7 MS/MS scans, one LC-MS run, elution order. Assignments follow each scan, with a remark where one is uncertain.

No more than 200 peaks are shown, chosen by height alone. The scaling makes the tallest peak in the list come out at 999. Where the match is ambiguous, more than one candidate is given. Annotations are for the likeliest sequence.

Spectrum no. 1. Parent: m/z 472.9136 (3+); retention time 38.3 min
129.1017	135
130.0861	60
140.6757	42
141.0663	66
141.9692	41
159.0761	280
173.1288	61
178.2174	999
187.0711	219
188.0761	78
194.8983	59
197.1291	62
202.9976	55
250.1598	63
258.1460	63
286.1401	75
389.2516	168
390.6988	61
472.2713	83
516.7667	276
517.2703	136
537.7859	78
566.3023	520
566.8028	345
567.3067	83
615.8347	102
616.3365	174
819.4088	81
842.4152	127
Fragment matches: 389.25 y2 +K(+114.04)K, 819.41 y6, 516.77 y8++ +GR, 566.30 y9++ +V, 615.83 y10++ +V, 187.07 b2 +DA, 286.14 b3 +V, 129.10 y1-H2O, 130.09 y1-NH3, 159.08 a2, 258.15 a3, 188.08 b2 iso1, 517.27 y8++ iso1, 566.80 y9++ iso1, 567.31 y9++ iso2
Peptide call: DAVVGRPSMDK(+114.04)K - good
Monoisotopic mass: 1415.7191 Da
Observed mass: 1415.719 Da
Stretches of unproven order: D1-A2, G5-R6, P7-D10, K11-K12

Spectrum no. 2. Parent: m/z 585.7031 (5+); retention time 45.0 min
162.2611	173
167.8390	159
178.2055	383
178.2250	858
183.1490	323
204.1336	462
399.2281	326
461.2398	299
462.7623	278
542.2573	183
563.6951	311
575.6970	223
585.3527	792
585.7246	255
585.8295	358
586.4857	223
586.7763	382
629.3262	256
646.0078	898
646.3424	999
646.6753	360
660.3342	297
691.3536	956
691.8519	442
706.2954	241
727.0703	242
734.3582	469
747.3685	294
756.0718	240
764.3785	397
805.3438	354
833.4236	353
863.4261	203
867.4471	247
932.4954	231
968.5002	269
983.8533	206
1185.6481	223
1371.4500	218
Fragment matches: 204.13 y2 +GK, 706.30 y6, 805.34 y7 +V, 691.35 y12++, 461.24 y12+++, 863.43 y15++ +SEK, 968.50 y17++ +PL, 646.01 y17+++, 646.34 y17+++ iso1, 646.68 y17+++ iso2, 691.85 y12++ iso1
Peptide call: KSDLDTSK(+114.04)PLSEKPITHKVEEEDGK - tentative; K(+114.04)SDLDTSKPLSEKPITHKVEEEDGK - tentative
The fragments leave the site open.
Observed mass: 2923.479 Da

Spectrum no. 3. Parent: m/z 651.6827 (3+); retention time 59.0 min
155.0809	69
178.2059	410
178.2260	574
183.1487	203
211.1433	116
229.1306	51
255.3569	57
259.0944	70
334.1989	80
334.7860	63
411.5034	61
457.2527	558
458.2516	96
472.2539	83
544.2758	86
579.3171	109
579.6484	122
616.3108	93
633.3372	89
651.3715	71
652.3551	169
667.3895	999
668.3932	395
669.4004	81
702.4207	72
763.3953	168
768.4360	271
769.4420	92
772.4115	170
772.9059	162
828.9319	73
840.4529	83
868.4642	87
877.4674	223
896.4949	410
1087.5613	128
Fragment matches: 457.25 y4, 229.13 y4++, 667.39 y6 +PL, 334.20 y6++, 768.44 y7 +T, 896.49 y9 +GA, 772.41 y15++, 877.47 y17++ +PL, 763.40 y15-H2O++, 868.46 y17-H2O++, 183.15 internal PL-CO, 211.14 internal PL, 472.25 internal K(+114.04)GAT, 458.25 y4 iso1, 668.39 y6 iso1, 669.40 y6 iso2, 769.44 y7 iso1
Peptide call: AGAPLGGSGFK(+114.04)GATPLPQGR - good
Monoisotopic mass: 1952.0228 Da
Observed mass: 1952.026 Da
Stretches of unproven order: A1-A3, P4-L5, G6-K11, G12-A13, P15-L16, P17-R20

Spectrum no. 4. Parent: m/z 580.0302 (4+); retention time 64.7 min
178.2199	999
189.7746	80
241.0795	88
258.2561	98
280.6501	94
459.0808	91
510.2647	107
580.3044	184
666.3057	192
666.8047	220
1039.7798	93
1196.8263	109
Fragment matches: 666.31 y11++, 666.80 y11++ iso1
Peptide call: K(+114.04)AYFSKFPGIWAHGDYC(+57.02)R - speculative; KAYFSK(+114.04)FPGIWAHGDYC(+57.02)R - speculative
The fragments leave the site open.
Observed mass: 2316.092 Da

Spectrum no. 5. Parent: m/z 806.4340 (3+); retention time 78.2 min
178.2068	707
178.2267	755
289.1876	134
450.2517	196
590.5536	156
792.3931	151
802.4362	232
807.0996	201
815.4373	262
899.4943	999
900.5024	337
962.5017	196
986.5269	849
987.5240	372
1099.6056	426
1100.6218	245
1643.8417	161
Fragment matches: 802.44 y7, 899.49 y8 +P, 450.25 y8++, 986.53 y9 +S, 1099.61 y10 +L, 815.44 b7, 962.50 b8 +F, 900.50 y8 iso1, 987.52 y9 iso1
Peptide call: MAKEELLFGGK(+114.04)LSPELLNTGR - good
Monoisotopic mass: 2416.2784 Da
Observed mass: 2416.280 Da
Stretches of unproven order: M1-L7, G9-K11, E15-R21

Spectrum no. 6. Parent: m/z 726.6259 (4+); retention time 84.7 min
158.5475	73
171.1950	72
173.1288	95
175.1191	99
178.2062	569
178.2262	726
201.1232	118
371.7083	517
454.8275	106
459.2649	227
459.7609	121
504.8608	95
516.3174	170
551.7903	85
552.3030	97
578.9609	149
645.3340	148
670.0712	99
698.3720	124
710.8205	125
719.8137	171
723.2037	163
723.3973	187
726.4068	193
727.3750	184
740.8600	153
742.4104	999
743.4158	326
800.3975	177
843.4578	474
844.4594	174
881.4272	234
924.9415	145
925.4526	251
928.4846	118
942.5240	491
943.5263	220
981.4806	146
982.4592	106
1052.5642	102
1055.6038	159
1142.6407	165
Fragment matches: 175.12 y1 +R, 516.32 y4 +DIL, 742.41 y6 +PE, 371.71 y6++, 843.46 y7 +T, 942.52 y8 +V, 1055.60 y9 +I, 1142.64 y10 +S, 800.40 b6, 928.48 b7 +K, 710.82 b11++, 881.43 b13++ +K(+114.04)V, 924.94 b14++ +S, 981.48 b15++ +I, 173.13 internal SI-CO, 201.12 internal SI, 743.42 y6 iso1, 844.46 y7 iso1, 943.53 y8 iso1
Peptide call: KQDEWIKFDDDK(+114.04)VSIVTPEDILR - good
Monoisotopic mass: 2902.4713 Da
Observed mass: 2902.474 Da
Stretches of unproven order: K1-I6, F8-D11, K12-V13, P18-E19, D20-L22

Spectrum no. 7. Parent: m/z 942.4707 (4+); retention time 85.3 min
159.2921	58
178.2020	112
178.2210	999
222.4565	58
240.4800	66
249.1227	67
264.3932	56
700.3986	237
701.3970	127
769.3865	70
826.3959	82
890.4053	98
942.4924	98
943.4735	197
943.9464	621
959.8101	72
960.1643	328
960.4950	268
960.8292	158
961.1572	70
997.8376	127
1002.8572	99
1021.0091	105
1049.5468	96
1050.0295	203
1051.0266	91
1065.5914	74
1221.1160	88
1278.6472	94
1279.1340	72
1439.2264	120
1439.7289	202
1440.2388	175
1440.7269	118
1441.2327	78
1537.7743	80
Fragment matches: 700.40 y6, 1537.77 y13, 769.39 y13++, 826.40 y14++ +N, 1021.01 y16++ +FK(+114.04), 1049.55 y17++ +G, 1439.23 y24++, 959.81 y24+++, 890.41 b10, 1050.03 b20-NH3++, 701.40 y6 iso1, 1439.73 y24++ iso1, 1440.24 y24++ iso2
Peptide call: AGGSASAM(+15.99)LQPLLDNQVGFK(+114.04)NMQNVEHVPLSLDR - tentative
Observed mass: 3765.854 Da

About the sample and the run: organism=Homo sapiens. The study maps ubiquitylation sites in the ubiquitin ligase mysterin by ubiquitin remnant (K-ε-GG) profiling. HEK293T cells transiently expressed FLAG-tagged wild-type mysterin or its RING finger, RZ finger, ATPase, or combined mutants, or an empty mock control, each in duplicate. Conditions of this sample: strain: HEK293T; material: cells; genotype: mysterin RING finger and RZ finger mutant (H4014N/H4509A) overexpression; extract: K-ε-GG ubiquitin remnant peptide enrichment. Peptides were produced with trypsin as the protease. Acquisition: HCD on Orbitrap Fusion Lumos.